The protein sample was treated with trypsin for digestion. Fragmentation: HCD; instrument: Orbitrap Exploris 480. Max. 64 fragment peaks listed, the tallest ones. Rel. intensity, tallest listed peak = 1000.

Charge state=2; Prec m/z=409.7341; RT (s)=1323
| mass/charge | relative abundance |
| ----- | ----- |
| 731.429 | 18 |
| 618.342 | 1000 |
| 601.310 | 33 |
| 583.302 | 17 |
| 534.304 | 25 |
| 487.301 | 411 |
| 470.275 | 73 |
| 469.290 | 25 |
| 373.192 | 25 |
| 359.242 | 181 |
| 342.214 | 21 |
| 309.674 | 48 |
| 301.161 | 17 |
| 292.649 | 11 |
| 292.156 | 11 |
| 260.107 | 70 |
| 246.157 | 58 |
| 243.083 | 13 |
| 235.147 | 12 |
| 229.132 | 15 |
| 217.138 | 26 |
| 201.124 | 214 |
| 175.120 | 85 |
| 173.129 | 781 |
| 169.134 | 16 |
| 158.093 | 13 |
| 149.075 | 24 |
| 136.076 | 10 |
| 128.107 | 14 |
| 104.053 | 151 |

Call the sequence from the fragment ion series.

The precursor ion (m/z 409.7341, charge 2+) has a neutral mass of 817.454 Da.

y ladder from the C-terminus, baseline water + proton = 19.018:
y1 175.120: +156.102 = R
y2 246.157: +71.037 = A
y3 359.242: +113.085 = L/I
y4 487.301: +128.059 = Q
y5 618.342: +131.041 = M
y6 731.429: +113.087 = L/I
The whole peptide (MH+) lies 87.03 above the last y ion, matching S

Spectrum assigned to SLMQLAR (calc. 817.448 Da). Caveat: nothing in these steps tells L from I.

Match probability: 99%
Assigned peaks: imm M 104.05 | y1-NH3 158.09 | a2 173.13 | y1 175.12 | b2 201.12 | y2-NH3 229.13 | y2 246.16 | int MQ 260.11 | y5-NH3++ 301.16 | y5++ 309.67 | y3-NH3 342.21 | y3 359.24 | int LMQ 373.19 | y4-H2O 469.29 | y4-NH3 470.28 | y4 487.30 | y5-NH3 601.31 | y5 618.34 | y6 731.43